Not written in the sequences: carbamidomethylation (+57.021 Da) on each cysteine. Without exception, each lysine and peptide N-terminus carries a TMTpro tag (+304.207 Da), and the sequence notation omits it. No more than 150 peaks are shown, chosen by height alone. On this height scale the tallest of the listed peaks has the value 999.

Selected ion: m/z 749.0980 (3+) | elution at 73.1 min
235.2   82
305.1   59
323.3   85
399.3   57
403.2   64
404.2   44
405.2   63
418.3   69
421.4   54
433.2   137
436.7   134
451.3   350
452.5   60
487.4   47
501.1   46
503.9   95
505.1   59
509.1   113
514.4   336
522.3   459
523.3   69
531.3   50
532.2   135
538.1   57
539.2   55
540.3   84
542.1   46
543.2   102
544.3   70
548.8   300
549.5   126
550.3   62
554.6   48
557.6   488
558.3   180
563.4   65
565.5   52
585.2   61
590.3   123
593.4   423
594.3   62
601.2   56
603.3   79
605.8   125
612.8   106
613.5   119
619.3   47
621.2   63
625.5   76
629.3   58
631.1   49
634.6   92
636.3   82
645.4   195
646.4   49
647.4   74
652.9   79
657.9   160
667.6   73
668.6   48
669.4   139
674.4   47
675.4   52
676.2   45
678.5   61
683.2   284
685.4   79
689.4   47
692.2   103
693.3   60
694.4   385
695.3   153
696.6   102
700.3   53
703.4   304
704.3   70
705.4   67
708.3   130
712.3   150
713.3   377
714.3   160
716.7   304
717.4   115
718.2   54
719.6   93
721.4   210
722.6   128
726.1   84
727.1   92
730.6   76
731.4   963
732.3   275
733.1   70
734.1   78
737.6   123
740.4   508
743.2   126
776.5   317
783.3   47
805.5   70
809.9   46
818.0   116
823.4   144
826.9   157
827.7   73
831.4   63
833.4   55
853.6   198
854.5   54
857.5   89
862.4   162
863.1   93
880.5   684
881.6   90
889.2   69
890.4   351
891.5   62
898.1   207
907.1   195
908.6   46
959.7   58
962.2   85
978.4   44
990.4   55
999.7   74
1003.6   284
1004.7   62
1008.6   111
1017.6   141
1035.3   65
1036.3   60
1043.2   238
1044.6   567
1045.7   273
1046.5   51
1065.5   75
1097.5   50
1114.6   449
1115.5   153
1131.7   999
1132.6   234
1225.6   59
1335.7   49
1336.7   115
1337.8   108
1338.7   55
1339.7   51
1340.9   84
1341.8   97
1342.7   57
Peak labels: 451.3 y1 | 522.3 y2 | 593.4 y3 | 694.4 y4 | 823.4 y5 | 880.5 y6 | 1017.6 y7 | 1114.6 y8 | 558.3 y8^2 | 678.5 y10^2 | 857.5 y14^2 | 907.1 y15^2 | 433.2 b1 | 645.4 b3 | 833.4 b5 | 890.4 b6 | 1003.6 b7 | 1131.7 b8 | 712.3 b11^2 | 776.5 b12^2 | 826.9 b13^2 | 818.0 b13-H2O^2 | 853.6 b14-H2O^2 | 405.2 a1 | 862.4 b14^2 or y6-H2O | 898.1 b15^2 or y15-H2O^2 | 743.2 precursor-H2O^3 | 452.5 y1 iso1 | 523.3 y2 iso1 | 594.3 y3 iso1 | 646.4 b3 iso1 | 695.3 y4 iso1 | 881.6 y6 iso1 | 891.5 b6 iso1 | 1004.7 b7 iso1 | 1115.5 y8 iso1 | 1132.6 b8 iso1
First choice: QVISTGIQPHGETAAK (confidence 99%)
Modified residues: only the fixed ones; Molecular formula: C86[13C]14H167N23[15N]4O30; Monoisotopic mass: 2244.2723 Da; Mass error: -0.1 ppm; Matched intensity: 38%; Cleavages seen: 14 of 15

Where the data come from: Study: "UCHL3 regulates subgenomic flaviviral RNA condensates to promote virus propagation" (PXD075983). Species of origin: Homo sapiens. Conditions of this sample: strain: HEK293; material: streptavidin pulldown of cell lysate; extract: biotinylated proteins (BASU proximity labelling, streptavidin enrichment); mixed conditions: ZIKV sfRNA-BoxB or control RNA motif, Zika virus or mock infection. Digestion protease: trypsin. Spectra were acquired by CID fragmentation; the instrument was Q Exactive HF. The fragment scans are low resolution (about ±0.5 m/z).